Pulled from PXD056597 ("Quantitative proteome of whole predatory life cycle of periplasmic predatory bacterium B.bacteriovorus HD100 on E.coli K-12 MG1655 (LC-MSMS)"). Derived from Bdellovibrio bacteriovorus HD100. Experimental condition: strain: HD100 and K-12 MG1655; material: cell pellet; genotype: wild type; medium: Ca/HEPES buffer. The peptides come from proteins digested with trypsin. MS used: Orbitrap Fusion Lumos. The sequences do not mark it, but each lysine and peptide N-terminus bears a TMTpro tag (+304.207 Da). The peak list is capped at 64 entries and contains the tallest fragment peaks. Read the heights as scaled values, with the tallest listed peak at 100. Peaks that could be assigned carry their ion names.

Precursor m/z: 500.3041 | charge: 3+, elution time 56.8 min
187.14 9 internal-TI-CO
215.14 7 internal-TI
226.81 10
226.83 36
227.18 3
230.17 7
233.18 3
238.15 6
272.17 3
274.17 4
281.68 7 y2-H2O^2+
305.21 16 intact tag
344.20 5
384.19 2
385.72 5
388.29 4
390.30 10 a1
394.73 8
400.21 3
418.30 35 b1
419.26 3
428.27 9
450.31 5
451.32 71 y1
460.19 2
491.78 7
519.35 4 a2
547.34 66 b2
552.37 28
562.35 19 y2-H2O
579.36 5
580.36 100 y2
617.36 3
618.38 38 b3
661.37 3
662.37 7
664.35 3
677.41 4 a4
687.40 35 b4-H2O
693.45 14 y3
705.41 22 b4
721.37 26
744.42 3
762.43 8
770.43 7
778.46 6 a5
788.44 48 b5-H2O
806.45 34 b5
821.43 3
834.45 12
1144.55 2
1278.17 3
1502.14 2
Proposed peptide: IEASTIEK (confidence 99%)
Mods: only the fixed ones; Molecular formula: C54[13C]14H117N11[15N]4O21; Monoisotopic mass: 1497.8900 Da; Share of listed intensity explained: 70%; Bonds covered: 7 of 7; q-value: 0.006; Protein: Uncharacterized protein (Bd2490, Q6MKB5); Position in protein: 4-11